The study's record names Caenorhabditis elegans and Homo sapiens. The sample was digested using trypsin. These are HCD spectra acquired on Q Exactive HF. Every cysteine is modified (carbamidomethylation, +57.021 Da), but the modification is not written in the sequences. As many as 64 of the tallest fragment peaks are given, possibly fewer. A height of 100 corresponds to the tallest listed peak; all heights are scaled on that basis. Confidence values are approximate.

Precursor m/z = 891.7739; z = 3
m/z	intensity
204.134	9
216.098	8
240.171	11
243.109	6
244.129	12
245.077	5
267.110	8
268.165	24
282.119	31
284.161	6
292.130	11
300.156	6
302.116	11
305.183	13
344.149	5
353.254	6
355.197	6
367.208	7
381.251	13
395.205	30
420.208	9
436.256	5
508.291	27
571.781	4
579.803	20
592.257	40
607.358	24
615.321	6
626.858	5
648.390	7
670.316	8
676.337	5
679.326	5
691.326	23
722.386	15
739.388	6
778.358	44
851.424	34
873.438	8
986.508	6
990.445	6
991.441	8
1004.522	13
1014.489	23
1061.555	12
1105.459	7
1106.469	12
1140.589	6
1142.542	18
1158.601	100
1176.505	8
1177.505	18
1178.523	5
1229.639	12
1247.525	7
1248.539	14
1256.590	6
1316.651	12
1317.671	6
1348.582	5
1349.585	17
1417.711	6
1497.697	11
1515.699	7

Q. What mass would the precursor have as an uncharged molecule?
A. 2672.300 Da; that is (m/z − 1.00728) times 3.

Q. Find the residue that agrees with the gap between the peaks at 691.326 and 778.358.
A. Between the peaks lies a gap of 87.032, matching serine (S), for which the residue mass is 87.032.

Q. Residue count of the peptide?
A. It contains 26 residues.

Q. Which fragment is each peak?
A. 204.134 is y2 | 305.183 is y3 | 420.208 is y4 | 592.257 is y6 | 691.326 is y7 | 778.358 is y8 | 1004.522 is y10 | 1061.555 is y11 | 1158.601 is y12 | 579.803 is y12^2 | 1229.639 is y13 | 615.321 is y13^2 | 1316.651 is y14 | 1417.711 is y15 | 282.119 is b3 | 395.205 is b4 | 508.291 is b5 | 607.358 is b6 | 722.386 is b7 | 851.424 is b8 | 1014.489 is b9 | 1142.542 is b10 | 571.781 is b10^2 | 1256.590 is b11 | 679.326 is b12^2 | 1515.699 is b14 | 873.438 is y9-H2O | 986.508 is y10-H2O | 1140.589 is y12-H2O | 670.316 is b12-H2O^2 | 1497.697 is b14-H2O | 367.208 is a4 | 216.098 is NT internal | 243.109 is QN internal | 244.129 is SVG internal | 245.077 is DE internal | 268.165 is PGI internal | 292.130 is YQ internal | 381.251 is PGIL internal

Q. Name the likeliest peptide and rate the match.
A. SGHIIVDEYQNTSAPGILSVGDDTGK
How sure: 99%
Could also be: none

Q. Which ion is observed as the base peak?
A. mz=1158.601; ion=y12; description=the last 12 residues (PGILSVGDDTGK), charge 1+

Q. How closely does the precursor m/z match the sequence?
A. Calculation gives m/z 891.7716, hence an error of +2.6 ppm.